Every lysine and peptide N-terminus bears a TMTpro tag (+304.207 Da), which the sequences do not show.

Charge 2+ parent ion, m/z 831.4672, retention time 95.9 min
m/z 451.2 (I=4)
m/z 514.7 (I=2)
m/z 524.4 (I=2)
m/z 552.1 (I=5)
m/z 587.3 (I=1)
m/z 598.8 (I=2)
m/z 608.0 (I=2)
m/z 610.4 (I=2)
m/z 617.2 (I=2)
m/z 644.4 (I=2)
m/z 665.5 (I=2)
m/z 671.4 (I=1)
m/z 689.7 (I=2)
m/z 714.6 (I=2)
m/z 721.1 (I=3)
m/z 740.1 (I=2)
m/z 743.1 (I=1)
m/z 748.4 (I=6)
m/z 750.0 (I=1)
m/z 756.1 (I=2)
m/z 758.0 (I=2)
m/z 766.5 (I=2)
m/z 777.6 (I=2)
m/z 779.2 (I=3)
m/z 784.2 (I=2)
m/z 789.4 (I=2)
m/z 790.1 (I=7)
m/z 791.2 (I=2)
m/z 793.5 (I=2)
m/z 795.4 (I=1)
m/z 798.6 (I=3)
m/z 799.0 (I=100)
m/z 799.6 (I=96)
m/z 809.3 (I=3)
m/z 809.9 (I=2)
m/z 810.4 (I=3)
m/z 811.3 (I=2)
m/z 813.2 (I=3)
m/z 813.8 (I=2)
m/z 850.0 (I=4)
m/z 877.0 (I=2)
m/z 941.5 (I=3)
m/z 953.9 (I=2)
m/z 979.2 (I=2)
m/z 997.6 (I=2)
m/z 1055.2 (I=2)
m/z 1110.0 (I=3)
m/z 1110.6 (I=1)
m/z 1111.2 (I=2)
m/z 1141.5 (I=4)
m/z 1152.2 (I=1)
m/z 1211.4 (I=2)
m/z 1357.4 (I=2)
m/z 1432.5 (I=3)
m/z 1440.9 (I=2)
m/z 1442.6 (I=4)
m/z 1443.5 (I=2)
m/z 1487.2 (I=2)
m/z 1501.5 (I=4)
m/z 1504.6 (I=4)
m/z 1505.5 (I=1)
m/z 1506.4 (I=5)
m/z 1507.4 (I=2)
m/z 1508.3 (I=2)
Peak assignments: [(552.1, "y2"), (451.2, "y1"), (850.0, "b5"), (1141.5, "y7"), (941.5, "y5"), (721.1, "b4"), (1211.4, "b8")]
Possible peptides:
- SESIEM(ox)LTK	medium
Neutral mass: 1660.920 Da

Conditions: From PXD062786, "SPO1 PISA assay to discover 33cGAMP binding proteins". The analysed material came from Bacillus phage SPO1. Experimental condition: material: phage-infected cell lysate; extract: soluble protein after heat treatment (PISA); multiplexed conditions: buffer control, 3′3′-cGAMP 200 µM, 3′3′-cGG 200 µM; heat gradient 48–58 °C. Protease: trypsin. Instrument and fragmentation method: Orbitrap Eclipse, CID. Fragment tolerance: 0.5 m/z.